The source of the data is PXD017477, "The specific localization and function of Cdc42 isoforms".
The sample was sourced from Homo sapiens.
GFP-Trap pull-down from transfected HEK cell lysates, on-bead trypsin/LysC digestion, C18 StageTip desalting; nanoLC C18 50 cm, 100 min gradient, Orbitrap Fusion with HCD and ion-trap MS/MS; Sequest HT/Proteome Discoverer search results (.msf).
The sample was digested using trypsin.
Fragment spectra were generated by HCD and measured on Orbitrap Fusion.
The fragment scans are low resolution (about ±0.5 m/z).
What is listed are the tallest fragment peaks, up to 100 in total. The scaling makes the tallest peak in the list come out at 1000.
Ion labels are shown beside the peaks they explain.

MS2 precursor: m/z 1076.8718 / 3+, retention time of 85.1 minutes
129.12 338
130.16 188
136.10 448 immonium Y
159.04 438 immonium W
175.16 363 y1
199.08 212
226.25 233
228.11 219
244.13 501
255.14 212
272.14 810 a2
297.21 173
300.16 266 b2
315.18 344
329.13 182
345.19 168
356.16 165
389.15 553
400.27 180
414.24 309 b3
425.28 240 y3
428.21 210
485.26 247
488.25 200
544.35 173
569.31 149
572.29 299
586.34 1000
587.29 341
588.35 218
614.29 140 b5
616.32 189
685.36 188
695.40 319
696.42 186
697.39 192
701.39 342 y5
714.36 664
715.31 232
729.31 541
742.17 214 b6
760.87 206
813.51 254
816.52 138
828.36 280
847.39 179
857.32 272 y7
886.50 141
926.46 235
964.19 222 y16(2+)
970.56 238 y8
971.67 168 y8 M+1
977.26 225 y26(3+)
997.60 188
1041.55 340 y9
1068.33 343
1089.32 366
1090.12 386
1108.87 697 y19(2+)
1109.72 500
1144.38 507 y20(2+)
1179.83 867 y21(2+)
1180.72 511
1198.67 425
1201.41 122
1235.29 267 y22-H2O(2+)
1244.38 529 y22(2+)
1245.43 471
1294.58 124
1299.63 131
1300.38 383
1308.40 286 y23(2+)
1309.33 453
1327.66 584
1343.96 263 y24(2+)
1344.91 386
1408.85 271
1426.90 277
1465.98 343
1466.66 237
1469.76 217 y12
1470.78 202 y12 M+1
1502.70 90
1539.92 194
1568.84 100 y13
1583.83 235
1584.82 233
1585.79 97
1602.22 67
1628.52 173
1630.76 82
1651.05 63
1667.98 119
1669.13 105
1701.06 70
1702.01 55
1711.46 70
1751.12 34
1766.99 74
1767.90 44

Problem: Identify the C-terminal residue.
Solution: Arginine [R].

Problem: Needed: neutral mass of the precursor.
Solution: 3227.594 Da, from (m/z − 1.00728) × 3.

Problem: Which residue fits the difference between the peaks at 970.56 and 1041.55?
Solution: With a residue mass of 71.04, alanine (A) matches the gap of 70.99.

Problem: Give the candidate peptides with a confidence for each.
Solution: WINEAQEAASSDNIMVQYHALGVLYHLR
Confidence in the match: 99%
Not ruled out: none found

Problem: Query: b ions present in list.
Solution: b2, b3, b5 and b6.

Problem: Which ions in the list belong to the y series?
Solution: y1, y3, y5, y7, y8, y9, y12, y13, y16, y19, y20, y21, y22, y23, y24 and y26.